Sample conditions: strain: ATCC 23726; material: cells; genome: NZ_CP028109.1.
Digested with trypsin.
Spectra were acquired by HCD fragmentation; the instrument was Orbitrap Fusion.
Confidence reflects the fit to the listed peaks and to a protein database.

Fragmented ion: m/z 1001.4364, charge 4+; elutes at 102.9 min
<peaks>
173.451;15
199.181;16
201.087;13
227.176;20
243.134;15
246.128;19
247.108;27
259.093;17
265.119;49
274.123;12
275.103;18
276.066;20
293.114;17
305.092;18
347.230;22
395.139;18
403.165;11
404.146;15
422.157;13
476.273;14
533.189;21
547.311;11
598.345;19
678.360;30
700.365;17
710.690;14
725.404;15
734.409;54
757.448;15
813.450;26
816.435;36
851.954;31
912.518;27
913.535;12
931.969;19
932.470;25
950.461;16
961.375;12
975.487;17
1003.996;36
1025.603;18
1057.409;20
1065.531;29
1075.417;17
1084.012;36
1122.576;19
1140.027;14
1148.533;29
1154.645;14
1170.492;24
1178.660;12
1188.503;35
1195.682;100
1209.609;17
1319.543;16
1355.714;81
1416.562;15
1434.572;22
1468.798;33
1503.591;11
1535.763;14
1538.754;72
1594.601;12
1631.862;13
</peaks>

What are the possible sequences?
- EYEEMAAHNLMDC[+57.0215]IEC[+57.0215]GSC[+57.0215]AYIC[+57.0215]PANRPLAESIK | 99%

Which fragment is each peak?
347.230: y3 | 476.273: y4 | 547.311: y5 | 757.448: y7 | 1195.682: y11 | 598.345: y11++ | 1355.714: y12 | 678.360: y12++ | 1468.798: y13 | 1631.862: y14 | 816.435: y14++ | 851.954: y15++ | 931.969: y16++ | 975.487: y17++ | 1003.996: y18++ | 1084.012: y19++ | 1148.533: y20++ | 293.114: b2 | 422.157: b3 | 961.375: b8 | 1075.417: b9 | 1188.503: b10 | 1319.543: b11 | 1434.572: b12 | 1594.601: b13 | 1178.660: y11-NH3 | 1140.027: y20-NH3++ | 275.103: b2-H2O | 404.146: b3-H2O | 533.189: b4-H2O | 1057.409: b9-H2O | 1170.492: b10-H2O | 1416.562: b12-H2O | 265.119: a2 | 201.087: internal AE | 243.134: internal IE | 246.128: internal C[+57.0215]I-CO | 259.093: internal EE | 274.123: internal C[+57.0215]I | 276.066: internal DC[+57.0215] | 305.092: internal C[+57.0215]GS | 395.139: internal C[+57.0215]AY | 403.165: internal C[+57.0215]IE | 932.470: y16++ M+1

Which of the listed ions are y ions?
y3, y4, y5, y7, y11, y12, y13, y14, y15, y16, y17, y18, y19 and y20.

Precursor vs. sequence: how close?
theoretical_mz=1001.4369; error=-0.5 ppm.